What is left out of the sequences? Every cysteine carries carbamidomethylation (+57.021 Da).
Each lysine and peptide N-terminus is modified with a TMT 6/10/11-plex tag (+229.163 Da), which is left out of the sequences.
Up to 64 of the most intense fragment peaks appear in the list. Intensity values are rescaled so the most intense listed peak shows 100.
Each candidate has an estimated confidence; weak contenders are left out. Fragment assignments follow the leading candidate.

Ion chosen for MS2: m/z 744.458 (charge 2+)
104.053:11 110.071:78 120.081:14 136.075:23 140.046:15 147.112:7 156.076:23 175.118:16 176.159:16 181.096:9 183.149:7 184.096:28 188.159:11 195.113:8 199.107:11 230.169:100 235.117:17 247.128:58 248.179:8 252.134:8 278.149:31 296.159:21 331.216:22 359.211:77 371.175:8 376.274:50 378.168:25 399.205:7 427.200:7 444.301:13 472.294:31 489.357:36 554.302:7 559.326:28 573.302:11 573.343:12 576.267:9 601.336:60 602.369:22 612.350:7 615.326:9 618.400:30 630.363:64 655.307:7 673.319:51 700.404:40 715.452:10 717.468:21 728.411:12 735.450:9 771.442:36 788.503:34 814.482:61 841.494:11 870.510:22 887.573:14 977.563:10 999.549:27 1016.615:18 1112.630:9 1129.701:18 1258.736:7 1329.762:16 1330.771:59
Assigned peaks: tag ion (230.169) | b1 (359.211) | b3 (601.336) | y1 (376.274) | b4 (700.404) | b5 (771.442) | y2 (489.357) | y5 (788.503) | b2 (472.294) | y3 (618.400) | b7 (999.549) | a1 (331.216) | b6 (870.510) | y4 (717.468) | y8 (1129.701) | y7 (1016.615) | y6 (887.573) | a3 (573.343) | b8 (1112.630) | p-H2O++ (735.450)
Possible peptides:
* ELEVAVELK (confidence 99%)
Modified residues: only the fixed ones
Formula: C62[13C]8H120N12[15N]2O20
Monoisotopic mass: 1486.9012 Da
Matched intensity: 43%
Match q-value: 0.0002
Species: Nematostella vectensis
Neutral mass: 1486.901 Da
Residues the ladder does not order: none

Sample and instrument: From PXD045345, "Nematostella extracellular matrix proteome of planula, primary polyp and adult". Species of origin: Nematostella vectensis. Recorded for this sample: material: decellularized mesoglea (extracellular matrix). The protease used was trypsin. The mass spectrometer used for acquisition was Q Exactive.